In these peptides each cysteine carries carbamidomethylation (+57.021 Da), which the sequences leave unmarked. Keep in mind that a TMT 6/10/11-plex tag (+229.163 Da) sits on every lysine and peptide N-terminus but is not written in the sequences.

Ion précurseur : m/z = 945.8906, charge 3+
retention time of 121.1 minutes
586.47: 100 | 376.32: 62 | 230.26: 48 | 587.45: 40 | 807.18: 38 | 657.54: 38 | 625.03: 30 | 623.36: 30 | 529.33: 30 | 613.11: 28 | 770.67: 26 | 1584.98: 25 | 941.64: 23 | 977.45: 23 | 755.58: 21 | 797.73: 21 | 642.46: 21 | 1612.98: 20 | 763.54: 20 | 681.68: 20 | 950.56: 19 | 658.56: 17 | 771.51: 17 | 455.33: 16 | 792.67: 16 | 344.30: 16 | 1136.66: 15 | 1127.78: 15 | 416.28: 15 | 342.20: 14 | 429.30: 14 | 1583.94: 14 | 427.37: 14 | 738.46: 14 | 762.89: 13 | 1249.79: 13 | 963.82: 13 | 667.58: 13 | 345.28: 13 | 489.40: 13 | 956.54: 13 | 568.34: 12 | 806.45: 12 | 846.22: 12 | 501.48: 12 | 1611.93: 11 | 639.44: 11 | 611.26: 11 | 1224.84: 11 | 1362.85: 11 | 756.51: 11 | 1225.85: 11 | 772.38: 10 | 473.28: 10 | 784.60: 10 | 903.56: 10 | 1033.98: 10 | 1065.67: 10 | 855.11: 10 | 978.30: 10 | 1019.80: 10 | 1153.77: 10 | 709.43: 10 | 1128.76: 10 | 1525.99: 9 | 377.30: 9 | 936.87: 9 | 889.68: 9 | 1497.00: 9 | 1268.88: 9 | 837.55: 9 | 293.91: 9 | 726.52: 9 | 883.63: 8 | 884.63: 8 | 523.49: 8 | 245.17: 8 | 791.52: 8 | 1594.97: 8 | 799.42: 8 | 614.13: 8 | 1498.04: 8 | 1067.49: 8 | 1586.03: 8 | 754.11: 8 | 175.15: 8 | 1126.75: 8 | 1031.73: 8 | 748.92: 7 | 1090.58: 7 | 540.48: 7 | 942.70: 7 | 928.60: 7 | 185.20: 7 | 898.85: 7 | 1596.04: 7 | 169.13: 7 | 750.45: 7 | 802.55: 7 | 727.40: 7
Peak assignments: 293.91 [y3 2+], 344.30 [b1], 376.32 [y1], 377.30 [y1 isotope], 489.40 [y2], 586.47 [y3], 587.45 [y3 isotope], 613.11 [y9 2+], 625.03 [b9 2+], 639.44 [y4-H2O], 657.54 [y4], 658.56 [y4 isotope], 681.68 [b10 2+], 709.43 [b4-NH3], 726.52 [b4], 754.11 [b11-H2O 2+], 762.89 [b11 2+], 770.67 [y5], 797.73 [b12-H2O 2+], 799.42 [y19 3+], 806.45 [b12 2+ or b5-NH3], 846.22 [b13-H2O 2+], 855.11 [b13 2+], 883.63 [y6], 903.56 [b14 2+], 963.82 [y15 2+], 977.45 [b15 2+], 1033.98 [b16 2+], 1090.58 [b17 2+], 1127.78 [y8], 1128.76 [y8 isotope], 1224.84 [y9], 1225.85 [y9 isotope], 1594.97 [b12-NH3], 1596.04 [b12-NH3 isotope], 1611.93 [b12]
Interpretation: NPERPSPIQLYSPPFILAPIK
Confidence: very strong
Other candidates: none
Formula: C129[13C]8H217N29[15N]2O33
Monoisotopic mass: 2834.6464 Da
Matched intensity: 44%
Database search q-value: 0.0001
Protein: Mediator of RNA polymerase II transcription subunit 13-like (MED13L, Q71F56)
Species: Homo sapiens
Measured neutral mass: 2834.650 Da

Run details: The sample was prepared from Homo sapiens. The proteins had been digested by trypsin. Recorded with HCD fragmentation (instrument: Orbitrap Fusion). Expect fragment mass errors of up to 0.5 m/z.